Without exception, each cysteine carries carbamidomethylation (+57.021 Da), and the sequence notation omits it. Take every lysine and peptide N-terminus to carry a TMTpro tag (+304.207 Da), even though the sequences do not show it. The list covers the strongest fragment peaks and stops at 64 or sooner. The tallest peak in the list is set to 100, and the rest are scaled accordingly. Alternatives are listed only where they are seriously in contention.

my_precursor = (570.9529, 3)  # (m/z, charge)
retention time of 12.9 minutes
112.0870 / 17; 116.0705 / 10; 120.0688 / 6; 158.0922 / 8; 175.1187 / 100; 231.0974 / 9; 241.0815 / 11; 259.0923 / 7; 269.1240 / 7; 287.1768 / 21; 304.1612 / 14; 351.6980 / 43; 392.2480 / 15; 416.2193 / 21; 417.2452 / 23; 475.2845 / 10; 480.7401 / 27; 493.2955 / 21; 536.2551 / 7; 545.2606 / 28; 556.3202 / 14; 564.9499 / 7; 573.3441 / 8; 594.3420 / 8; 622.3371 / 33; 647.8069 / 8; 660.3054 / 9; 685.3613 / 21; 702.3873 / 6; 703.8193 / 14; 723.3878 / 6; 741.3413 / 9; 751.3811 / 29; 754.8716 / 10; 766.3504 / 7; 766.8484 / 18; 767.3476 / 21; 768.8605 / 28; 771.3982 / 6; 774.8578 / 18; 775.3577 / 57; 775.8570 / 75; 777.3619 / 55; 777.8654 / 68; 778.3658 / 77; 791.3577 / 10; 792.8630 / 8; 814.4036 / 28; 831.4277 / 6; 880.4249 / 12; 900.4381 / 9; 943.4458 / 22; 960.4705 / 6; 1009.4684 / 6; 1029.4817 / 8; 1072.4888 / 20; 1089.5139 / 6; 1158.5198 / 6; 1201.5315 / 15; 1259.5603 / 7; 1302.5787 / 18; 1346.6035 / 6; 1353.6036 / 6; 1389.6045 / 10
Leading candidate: STEEEEERLER
Confidence in the match: very strong
Other possibilities: none close
Theoretical neutral mass: 1709.8393 Da | Precursor error: -1.4 ppm | Share of listed intensity explained: 55% | Bonds covered: 10 of 10 | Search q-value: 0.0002 | Taxon: Homo sapiens | Neutral mass: 1709.837 Da | Order not fixed by the main ion series: none
Peaks accounted for:
immonium R-NH3: 112.0870
y1-NH3: 158.0922
y1: 175.1187
int(TE): 231.0974
int(EE-H2O): 241.0815
int(EE): 259.0923
y4(2+): 287.1768
y2: 304.1612
y5(2+): 351.6980
b1: 392.2480
y6(2+): 416.2193
y3: 417.2452
b2-H2O: 475.2845
y7(2+): 480.7401
b2: 493.2955
y8-H2O(2+): 536.2551
y8(2+): 545.2606
y4-NH3: 556.3202
parent-H2O(3+): 564.9499
y4: 573.3441
a3: 594.3420
b3: 622.3371
b8(2+): 647.8069
y10(2+): 660.3054
y5-NH3: 685.3613
y5: 702.3873
a4: 723.3878
b4: 751.3811
y6-NH3: 814.4036
y6: 831.4277
b5: 880.4249
y7-NH3: 943.4458
y7: 960.4705
b6: 1009.4684
y8-NH3: 1072.4888
y8: 1089.5139
y9-NH3: 1201.5315
y10-NH3: 1302.5787

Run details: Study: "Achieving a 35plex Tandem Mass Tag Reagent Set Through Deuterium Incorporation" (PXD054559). The biological source of the sample is Homo sapiens. Sample details: material: cells. The digestion used trypsin. Fragmentation technique: HCD.